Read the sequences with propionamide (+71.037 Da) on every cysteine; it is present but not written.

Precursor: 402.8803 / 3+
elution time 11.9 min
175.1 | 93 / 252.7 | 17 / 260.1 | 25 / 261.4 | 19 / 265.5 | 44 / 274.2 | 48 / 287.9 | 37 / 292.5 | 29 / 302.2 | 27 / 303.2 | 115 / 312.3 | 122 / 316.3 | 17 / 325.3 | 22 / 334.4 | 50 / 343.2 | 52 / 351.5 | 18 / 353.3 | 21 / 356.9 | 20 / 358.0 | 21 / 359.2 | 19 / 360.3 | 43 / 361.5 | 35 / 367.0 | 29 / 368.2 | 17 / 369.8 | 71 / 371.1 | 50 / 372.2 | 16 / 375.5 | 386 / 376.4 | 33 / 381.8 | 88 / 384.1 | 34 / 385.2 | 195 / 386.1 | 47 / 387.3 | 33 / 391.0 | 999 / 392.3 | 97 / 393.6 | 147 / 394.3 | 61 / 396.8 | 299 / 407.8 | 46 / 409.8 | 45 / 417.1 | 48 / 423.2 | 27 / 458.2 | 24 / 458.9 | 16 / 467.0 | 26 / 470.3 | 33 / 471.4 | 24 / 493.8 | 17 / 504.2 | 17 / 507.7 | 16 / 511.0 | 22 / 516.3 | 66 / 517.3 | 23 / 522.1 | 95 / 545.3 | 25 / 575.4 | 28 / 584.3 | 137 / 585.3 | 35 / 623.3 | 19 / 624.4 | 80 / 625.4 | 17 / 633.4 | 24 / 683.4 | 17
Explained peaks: y3 at 375.5, b5 at 584.3, y5^2 at 312.3, y5-H2O^2 at 303.2, y4 at 522.1, y1 at 175.1, b3 at 371.1, y2 at 274.2, b5 M+1 at 585.3, b4 at 470.3, y3 M+1 at 376.4, b3 M+1 at 372.2
Ranked matches:
1. VRDVNTM(+15.99)TVR (0.99)
PTMs: oxidation on M7; Calculated monoisotopic mass: 1205.6187 Da; Error: +0.3 ppm; Backbone bonds with an ion: 7 of 9; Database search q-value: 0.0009; Precursor neutral mass: 1205.619 Da; Stretches of unproven order: V1-D3

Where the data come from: Sample conditions: run type: fraction series; organism: Methanosaeta and Candidatus Velamenicoccus archaeovorus (enrichment culture); material: cells; medium: methanogenic medium with limonene as carbon source; fraction: gel slice 10. The proteins underwent trypsin digestion. MS instrument: LTQ Orbitrap Velos | fragmentation: CID. Fragments were measured at unit resolution, so match them within 0.5 m/z.